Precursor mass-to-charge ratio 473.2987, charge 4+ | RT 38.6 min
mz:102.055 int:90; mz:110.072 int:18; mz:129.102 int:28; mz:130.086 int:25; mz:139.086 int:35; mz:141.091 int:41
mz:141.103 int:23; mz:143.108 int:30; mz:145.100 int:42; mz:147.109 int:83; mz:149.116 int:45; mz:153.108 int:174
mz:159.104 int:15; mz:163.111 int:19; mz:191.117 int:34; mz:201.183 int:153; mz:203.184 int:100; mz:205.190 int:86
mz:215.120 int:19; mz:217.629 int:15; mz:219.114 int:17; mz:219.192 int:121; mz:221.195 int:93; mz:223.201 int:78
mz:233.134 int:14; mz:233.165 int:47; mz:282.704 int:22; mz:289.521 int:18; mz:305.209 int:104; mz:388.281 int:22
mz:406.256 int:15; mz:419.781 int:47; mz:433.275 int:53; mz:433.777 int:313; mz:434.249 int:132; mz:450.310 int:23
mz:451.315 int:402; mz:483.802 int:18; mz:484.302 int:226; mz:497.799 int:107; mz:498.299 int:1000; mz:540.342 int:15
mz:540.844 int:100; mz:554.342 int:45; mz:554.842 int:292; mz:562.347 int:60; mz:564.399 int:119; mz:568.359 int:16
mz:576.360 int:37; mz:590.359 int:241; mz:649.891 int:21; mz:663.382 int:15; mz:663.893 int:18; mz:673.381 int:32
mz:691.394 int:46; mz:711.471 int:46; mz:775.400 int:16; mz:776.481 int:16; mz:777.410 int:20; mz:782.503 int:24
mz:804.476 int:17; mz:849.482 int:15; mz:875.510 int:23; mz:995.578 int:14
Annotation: 451.32 (y1) | 564.40 (y2) | 282.70 (y2^2+) | 711.47 (y3) | 782.50 (y4) | 434.25 (b1) | 433.78 (b2^2+) | 498.30 (b3^2+) | 554.84 (b4^2+) | 590.36 (b5^2+) | 663.89 (b6^2+) | 406.26 (a1) | 191.12 (internal-AF-CO) | 219.11 (internal-AF) | 562.35 (internal-K(+304.21)E) | 102.06 (imm(E)) | 305.21 (whole tag)
Peptide matches:
1. (+304.21)-EK(+304.21)EIAFLK(+304.21) (prob. 0.99)
Modifications: an iTRAQ 8-plex tag on the N-terminus, an iTRAQ 8-plex tag on K2 and an iTRAQ 8-plex tag on K8 | Matched intensity: 56% | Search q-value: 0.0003 | Source protein: IKBKB interacting protein (IKBIP, A0A8C2NHQ6) | Taxon: Capra hircus | Residues the ladder does not order: none

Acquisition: The biological source of the sample is Capra hircus. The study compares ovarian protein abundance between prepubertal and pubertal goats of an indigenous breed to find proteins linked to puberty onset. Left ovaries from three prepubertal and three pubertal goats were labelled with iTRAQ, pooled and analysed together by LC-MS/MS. Proteolysis was carried out with trypsin. The peptides were measured on Q Exactive HF.